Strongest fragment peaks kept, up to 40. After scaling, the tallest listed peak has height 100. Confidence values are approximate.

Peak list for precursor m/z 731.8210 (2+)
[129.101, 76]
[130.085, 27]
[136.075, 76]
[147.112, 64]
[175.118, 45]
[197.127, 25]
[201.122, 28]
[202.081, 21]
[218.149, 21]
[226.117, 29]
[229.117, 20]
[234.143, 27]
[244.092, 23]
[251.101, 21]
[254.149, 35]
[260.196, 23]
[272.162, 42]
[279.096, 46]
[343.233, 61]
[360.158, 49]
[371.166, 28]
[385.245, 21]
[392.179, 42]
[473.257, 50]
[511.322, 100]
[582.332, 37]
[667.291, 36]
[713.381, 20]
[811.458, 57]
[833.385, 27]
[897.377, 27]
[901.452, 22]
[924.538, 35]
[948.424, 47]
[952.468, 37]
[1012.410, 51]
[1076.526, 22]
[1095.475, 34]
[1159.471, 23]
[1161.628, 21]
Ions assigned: y1 +K at 147.112 | y2 +A at 218.149 | y8 at 897.377 | y9 +D at 1012.410 | y10 +F at 1159.471 | y1-NH3 at 130.085 | y2-NH3 at 201.122 | y10-CH4SO at 1095.475 | a2 at 129.101
Ranking:
1. VGFFDSM[+15.9949]DC[+57.0215]AVAK (probable)
Mods: oxidation on M7 and carbamidomethylation on C9
Chemical formula: C63H95N15O21S2
Error: +0.4 ppm
Intensity explained: 23%
Bond coverage: 5 of 12
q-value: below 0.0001

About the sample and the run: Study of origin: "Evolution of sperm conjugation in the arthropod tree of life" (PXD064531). Conditions of this sample: organism: Cuerna striata; material: spermatostyles (pooled from several males); extract: SDS-PAGE gel slice, in-gel tryptic digest; fraction: gel slice 3. Proteolysis: trypsin. Instrument used: Orbitrap Fusion Lumos.